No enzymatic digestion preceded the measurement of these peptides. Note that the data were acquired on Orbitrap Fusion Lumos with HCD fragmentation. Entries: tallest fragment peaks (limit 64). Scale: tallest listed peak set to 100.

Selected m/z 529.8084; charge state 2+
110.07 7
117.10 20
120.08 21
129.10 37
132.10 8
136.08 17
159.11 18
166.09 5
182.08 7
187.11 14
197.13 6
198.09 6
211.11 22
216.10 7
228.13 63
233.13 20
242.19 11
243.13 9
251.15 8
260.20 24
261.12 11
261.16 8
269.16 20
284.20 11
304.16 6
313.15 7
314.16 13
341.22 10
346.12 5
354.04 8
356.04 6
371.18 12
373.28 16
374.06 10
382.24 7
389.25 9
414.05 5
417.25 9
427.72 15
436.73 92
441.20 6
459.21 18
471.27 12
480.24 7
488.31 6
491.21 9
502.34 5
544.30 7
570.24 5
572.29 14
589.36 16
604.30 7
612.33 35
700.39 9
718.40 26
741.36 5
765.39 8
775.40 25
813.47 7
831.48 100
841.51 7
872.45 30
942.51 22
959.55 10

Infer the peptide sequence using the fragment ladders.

The precursor is at m/z 529.8084, its charge is 2+, and its neutral mass is 1057.602 Da.

From a start of water plus a proton (19.018), the y ions read from the C-terminal end:
y1 132.10: +113.08 = L/I
y2 260.20: +128.10 = K
y3 373.28: +113.08 = L/I
y4 488.31: +115.03 = D
y5 589.36: +101.05 = T
y6 718.40: +129.04 = E
y7 831.48: +113.08 = L/I
Intact peptide (MH+) less the final y ion: 227.13 = possibly A + R, or L/I + N, or Q + V

b series, read from the N-terminus, beginning at a proton (1.007):
b2 228.13: +227.12 = possibly A + R, or L/I + N, or Q + V
b3 341.22: +113.09 = L/I

Putting the steps together: [227.12]LETDLKL. This is not a full sequence. Mass does not tell L from I, so L stands for either.

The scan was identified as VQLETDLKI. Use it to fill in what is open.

227.12 Da is VQ, whose residues add up to 227.127.
Its calculated mass is 1057.602 Da, and the precursor gives 1057.602.

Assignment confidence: near certain
Fragment assignments: 831.48: y7, 228.13: b2, 718.40: y6, 260.20: y2, 211.11: b2-NH3, 942.51: y8-NH3, 459.21: int LETD, 589.36: y5, 373.28: y3, 471.27: y8-H2O++, 242.19: y2-H2O, 341.22: b3, 700.39: y6-H2O, 132.10: y1, 813.47: y7-H2O, 488.31: y4, 346.12: int ETD